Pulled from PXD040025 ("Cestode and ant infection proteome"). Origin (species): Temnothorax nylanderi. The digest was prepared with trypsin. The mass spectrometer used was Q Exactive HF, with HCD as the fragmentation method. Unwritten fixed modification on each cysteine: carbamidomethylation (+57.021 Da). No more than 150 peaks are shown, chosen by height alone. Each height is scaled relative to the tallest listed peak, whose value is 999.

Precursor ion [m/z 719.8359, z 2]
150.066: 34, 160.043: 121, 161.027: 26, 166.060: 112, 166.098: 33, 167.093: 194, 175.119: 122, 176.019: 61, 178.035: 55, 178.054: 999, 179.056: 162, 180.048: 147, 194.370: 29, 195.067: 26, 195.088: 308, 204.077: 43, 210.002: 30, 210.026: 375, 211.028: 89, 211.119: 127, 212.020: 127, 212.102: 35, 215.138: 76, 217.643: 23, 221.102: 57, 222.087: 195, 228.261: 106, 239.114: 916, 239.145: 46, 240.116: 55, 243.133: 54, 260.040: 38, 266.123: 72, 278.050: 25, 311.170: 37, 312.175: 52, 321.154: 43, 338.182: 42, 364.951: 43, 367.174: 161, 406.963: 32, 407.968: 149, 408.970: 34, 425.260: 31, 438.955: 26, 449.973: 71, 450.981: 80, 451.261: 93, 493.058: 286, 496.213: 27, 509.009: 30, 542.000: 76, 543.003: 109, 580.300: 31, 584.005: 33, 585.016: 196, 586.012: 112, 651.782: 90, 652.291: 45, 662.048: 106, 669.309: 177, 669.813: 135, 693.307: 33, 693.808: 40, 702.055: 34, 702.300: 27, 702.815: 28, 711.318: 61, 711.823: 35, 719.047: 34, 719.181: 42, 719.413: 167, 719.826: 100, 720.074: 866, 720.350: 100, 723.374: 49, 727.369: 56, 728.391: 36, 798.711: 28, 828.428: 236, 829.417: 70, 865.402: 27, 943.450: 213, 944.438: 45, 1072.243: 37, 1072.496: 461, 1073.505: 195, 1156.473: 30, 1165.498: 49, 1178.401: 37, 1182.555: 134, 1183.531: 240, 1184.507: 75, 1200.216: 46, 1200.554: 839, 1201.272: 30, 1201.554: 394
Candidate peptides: {"THQEN(+0.98)TFEIYR": "very strong"}
Modifications: deamidation on N5 | Chemical formula: C63H91N17O22 | Precursor mass error: +3.3 ppm | Share of listed intensity explained: 42% | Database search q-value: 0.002 | Order not shown by the fragments: none
Ions assigned: 175.119 y1; 338.182 y2; 451.261 y3; 580.300 y4; 727.369 y5; 828.428 y6; 943.450 y7; 1072.496 y8; 1200.554 y9; 669.309 y10²⁺; 239.114 b2; 367.174 b3; 496.213 b4; 321.154 y2-NH3; 1182.555 y9-H2O; 1183.531 y9-NH3; 221.102 b2-H2O; 211.119 a2; 711.318 precursor-NH3²⁺; 215.138 EI-CO internal; 243.133 EI internal; 266.123 HQ internal; 240.116 b2 iso1; 669.813 y10²⁺ iso1; 711.823 precursor-NH3²⁺ iso1; 1073.505 y8 iso1; 1201.554 y9 iso1